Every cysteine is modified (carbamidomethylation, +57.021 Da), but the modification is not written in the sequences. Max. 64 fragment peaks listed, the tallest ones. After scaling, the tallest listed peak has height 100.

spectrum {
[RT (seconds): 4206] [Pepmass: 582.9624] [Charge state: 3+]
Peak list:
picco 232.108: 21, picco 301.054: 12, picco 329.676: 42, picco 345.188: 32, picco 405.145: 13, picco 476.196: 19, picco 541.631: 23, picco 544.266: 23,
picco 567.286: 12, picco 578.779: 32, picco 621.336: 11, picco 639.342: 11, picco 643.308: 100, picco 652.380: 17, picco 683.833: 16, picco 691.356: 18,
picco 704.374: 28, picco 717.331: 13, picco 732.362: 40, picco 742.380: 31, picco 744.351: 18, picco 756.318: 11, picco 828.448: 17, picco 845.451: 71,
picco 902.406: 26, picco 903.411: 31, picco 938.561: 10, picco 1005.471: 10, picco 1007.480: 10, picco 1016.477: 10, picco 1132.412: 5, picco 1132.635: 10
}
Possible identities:
1. FIRGEEICVFDFSK, fairly confident
Elemental formula: C80H119N19O23S
Error: +11.8 ppm
Measured neutral mass: 1745.865 Da
Matched peaks: b9-NH3^2+ at 544.266, y5 at 643.308, b11^2+ at 683.833, a6 at 704.374, b6 at 732.362, y6 at 742.380, b7 at 845.451, y7 at 902.406, b8 at 1005.471

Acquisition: Taxon: Flavobacterium johnsoniae. Sample details: medium: CYE medium. Proteolysis was carried out with trypsin. The instrument used was timsTOF Pro.